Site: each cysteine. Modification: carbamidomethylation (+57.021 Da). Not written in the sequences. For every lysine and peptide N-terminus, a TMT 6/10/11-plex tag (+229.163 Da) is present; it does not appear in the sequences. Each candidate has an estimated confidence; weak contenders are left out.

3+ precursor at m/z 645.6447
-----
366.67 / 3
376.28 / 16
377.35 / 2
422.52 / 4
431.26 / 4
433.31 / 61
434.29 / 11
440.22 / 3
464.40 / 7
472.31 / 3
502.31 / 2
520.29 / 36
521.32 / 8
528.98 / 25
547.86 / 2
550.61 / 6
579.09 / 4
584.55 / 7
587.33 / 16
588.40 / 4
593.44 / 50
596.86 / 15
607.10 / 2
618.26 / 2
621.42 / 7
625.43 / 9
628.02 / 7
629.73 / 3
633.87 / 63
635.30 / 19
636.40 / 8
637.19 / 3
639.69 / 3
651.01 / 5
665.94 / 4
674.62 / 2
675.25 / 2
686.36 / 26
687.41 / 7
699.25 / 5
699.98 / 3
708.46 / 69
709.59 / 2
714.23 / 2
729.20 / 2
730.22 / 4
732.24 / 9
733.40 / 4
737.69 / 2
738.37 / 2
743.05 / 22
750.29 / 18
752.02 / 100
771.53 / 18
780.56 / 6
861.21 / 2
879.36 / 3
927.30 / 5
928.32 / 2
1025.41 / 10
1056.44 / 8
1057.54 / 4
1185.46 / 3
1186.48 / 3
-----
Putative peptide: IEDVGS(-18.01)DEEDDSGK (confidence 0.75); alternatively IEDVGSD(-18.01)EEDDSGK (confidence 0.10); alternatively something else (confidence 0.15)
Too few site-determining ions to place the modification firmly.
Peak identities (best match):
y1: 376.28
y1 isotope: 377.35
y2: 433.31
y2 isotope: 434.29
y6 2+: 440.22
b2: 472.31
y3-H2O: 502.31
y3: 520.29
y3 isotope: 521.32
b8 2+: 528.98
b3: 587.33
b3 isotope: 588.40
b9 2+: 593.44
y9 2+: 596.86
y4-NH3: 618.26
y10 2+: 625.43
y4: 635.30
y4 isotope: 636.40
b4: 686.36
b4 isotope: 687.41
b11 2+: 708.46
y12 2+: 732.24
b12-H2O 2+: 743.05
y5: 750.29
b12 2+: 752.02
b13-H2O 2+: 771.53
y6: 879.36
b8: 1056.44
b8 isotope: 1057.54
b9: 1185.46
b9 isotope: 1186.48

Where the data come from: Species: Homo sapiens. The sample: strain: HEK293T; material: cells; extract: phosphopeptide enrichment (Fe-NTA); fraction: 3. The digest was prepared with trypsin. Acquired on Orbitrap Fusion Lumos with CID. MS2 resolution: low (0.5 m/z tolerance).